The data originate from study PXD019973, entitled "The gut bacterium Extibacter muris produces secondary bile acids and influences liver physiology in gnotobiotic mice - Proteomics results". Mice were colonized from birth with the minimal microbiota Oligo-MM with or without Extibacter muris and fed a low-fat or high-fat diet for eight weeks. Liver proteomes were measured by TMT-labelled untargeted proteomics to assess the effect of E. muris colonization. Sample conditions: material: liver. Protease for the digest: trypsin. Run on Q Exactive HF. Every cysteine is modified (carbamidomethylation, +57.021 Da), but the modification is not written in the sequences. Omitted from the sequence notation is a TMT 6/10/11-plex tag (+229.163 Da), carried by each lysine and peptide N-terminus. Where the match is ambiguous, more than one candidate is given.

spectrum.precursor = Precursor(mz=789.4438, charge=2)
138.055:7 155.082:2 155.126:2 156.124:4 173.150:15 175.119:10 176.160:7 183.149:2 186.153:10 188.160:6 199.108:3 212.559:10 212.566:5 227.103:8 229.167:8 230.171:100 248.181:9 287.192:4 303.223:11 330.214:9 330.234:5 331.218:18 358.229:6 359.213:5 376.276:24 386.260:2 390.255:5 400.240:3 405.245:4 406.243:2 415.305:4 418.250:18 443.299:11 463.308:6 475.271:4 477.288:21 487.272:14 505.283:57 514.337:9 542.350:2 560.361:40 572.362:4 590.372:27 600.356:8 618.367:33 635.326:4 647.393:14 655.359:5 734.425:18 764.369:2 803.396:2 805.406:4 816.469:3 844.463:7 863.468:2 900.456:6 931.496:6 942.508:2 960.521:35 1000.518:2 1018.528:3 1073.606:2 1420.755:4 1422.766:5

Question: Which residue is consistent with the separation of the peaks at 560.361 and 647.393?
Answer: The separation is 87.032, consistent with serine (S) at residue mass 87.032.

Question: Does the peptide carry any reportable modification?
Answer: None to report.

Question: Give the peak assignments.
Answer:
ion	m/z
internal PE-28	199.108
internal PE	227.103
intact tag	230.171
a1	303.223
b1	331.218
y1	376.276
a2	390.255
b2-18	400.240
b2	418.250
y2	463.308
a3	477.288
b3-18	487.272
b3	505.283
y3-18	542.350
y3	560.361
a4	590.372
b4-18	600.356
b4	618.367
y4	647.393
y5	734.425
a6	816.469
b6	844.463
y6	863.468
b7	931.496
y7-18	942.508
y7	960.521
b8-18	1000.518
b8	1018.528
y8	1073.606

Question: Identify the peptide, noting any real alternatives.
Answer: TSSLPESSPSK
Confidence in the match: very high

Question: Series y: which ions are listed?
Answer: y1, y2, y3, y4, y5, y6, y7 and y8.

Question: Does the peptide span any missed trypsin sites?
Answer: Count: 0.

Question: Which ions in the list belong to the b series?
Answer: b1, b2, b3, b4, b6, b7 and b8.

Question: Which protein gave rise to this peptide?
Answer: LIM domain and actin-binding protein 1 (Lima1, Q9ERG0), residues 365 to 375.